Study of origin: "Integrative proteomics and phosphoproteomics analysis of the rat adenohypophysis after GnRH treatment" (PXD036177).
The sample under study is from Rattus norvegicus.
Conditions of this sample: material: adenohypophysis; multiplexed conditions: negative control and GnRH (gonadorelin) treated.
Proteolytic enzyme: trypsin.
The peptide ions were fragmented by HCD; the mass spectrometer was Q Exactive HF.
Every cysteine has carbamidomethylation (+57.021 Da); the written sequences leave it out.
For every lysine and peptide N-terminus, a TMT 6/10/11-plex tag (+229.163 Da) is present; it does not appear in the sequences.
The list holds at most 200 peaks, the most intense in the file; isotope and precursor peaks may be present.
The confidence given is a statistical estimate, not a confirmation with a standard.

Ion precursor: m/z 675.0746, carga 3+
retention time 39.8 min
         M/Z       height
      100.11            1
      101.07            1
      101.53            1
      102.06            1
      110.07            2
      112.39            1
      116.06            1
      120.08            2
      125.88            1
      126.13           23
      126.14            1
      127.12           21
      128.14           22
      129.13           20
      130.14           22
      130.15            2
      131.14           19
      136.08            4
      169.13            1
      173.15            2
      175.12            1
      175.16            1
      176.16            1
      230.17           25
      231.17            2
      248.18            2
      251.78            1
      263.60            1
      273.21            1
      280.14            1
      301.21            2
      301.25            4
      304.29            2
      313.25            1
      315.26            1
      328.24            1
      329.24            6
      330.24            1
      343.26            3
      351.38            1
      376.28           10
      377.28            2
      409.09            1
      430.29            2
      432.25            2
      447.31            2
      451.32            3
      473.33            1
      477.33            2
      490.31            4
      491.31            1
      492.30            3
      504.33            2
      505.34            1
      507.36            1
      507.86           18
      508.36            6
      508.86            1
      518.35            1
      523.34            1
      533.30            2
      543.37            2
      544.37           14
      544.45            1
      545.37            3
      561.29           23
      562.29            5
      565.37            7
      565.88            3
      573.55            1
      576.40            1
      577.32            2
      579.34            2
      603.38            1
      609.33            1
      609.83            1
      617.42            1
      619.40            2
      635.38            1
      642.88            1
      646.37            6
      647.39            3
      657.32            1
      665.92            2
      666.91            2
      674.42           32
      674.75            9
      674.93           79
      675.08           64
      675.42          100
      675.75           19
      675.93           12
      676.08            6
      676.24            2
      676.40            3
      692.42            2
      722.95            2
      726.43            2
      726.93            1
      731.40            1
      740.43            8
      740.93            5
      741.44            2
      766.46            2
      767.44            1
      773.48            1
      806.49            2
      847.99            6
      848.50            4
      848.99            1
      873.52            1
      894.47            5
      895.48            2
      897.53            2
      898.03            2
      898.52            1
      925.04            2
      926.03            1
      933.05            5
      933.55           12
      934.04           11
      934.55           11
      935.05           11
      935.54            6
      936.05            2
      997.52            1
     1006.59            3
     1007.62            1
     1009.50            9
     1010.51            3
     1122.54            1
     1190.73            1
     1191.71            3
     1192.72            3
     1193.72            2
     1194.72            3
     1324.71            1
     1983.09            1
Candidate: VYSLSDDLKPAK, very high
Formula: C84[13C]12H158N17[15N]3O26 | Precursor error: +2.5 ppm | Bonds covered: 10 of 11 | Observed mass: 2022.202 Da | Residues whose order the peaks leave open: S5-D6
Matched peaks: 126.13 reporter, 127.12 reporter, 128.14 reporter, 129.13 reporter, 130.14 reporter, 131.14 reporter, 136.08 imm Y, 230.17 cleaved tag, 231.17 cleaved tag 13C, 301.25 a(1), 329.24 b(1), 330.24 b(1) 13C, 376.28 y(1), 377.28 y(1) 13C, 430.29 y(2)-NH3, 447.31 y(2), 451.32 y(4)++, 492.30 b(2), 507.86 y(5)++, 508.36 y(5)++ 13C, 508.86 y(5)++ 13C2, 544.37 y(3), 545.37 y(3) 13C, 565.37 y(6)++, 565.88 y(6)++ 13C, 579.34 b(3), 675.08 parent+++, 692.42 b(4), 722.95 y(9)++, 740.43 b(9)++, 740.93 b(9)++ 13C, 741.44 b(9)++ 13C2, 766.46 y(10)++, 847.99 y(11)++, 848.50 y(11)++ 13C, 894.47 b(6), 895.48 b(6) 13C, 1009.50 b(7), 1010.51 b(7) 13C